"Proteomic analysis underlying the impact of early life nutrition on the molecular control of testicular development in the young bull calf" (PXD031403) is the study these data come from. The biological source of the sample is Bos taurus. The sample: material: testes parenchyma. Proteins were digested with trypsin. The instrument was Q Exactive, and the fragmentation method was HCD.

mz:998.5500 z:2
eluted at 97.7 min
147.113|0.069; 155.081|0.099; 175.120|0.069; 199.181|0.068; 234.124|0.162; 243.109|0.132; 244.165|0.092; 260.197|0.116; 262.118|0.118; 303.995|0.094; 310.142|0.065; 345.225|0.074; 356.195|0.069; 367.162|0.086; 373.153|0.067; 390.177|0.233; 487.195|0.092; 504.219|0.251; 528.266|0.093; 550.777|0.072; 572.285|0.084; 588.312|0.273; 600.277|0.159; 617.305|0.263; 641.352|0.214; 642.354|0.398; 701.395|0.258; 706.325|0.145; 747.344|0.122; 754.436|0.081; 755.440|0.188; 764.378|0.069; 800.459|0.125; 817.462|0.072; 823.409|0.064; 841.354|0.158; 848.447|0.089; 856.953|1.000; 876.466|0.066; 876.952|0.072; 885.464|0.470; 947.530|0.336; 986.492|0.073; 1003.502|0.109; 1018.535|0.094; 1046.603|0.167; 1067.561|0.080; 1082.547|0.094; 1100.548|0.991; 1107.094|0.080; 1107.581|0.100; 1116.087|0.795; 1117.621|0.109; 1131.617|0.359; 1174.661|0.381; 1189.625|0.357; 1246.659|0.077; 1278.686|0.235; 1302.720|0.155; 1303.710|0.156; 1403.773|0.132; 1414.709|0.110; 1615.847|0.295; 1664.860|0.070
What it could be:
1. LLGPPDTQGAVFVLGGEGLR (very high, 99%)
Precursor mass error: +3.3 ppm; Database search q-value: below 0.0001; Protein: Chronophin (PDXP, Q3ZBF9); Taxon: Bos taurus; Residues the ladder does not order: P5-D6, G9-A10, G15-E17, G18-L19
Annotated peaks: y17++ at 856.953, y18++ at 885.464, y12 at 1174.661, y9 at 947.530, y16 at 1615.847, y6 at 588.312, y7 at 701.395, b13-NH3 at 1278.686, y10 at 1046.603, y13 at 1302.720, y14 at 1403.773, y8 at 800.459, y17-NH3++ at 848.447, internal GPPD at 367.162, y3 at 345.225, y18-NH3++ at 876.952, y1 at 175.120, internal QGAV at 356.195, a2 at 199.181, y18-H2O++ at 876.466, internal PPD at 310.142
Another precursor seems to contribute: NFQNIFPPSATLHLSNIPPSISEDDLK, charge 3, m/z 998.85; its peaks: y1 at 147.113, y2 at 260.197, b2 at 262.118, b3 at 390.177, b4 at 504.219, b5 at 617.305, y6 at 706.325, b6 at 764.378, y9 at 1003.502, y10 at 1100.548, y13 at 1414.709, y15 at 1664.860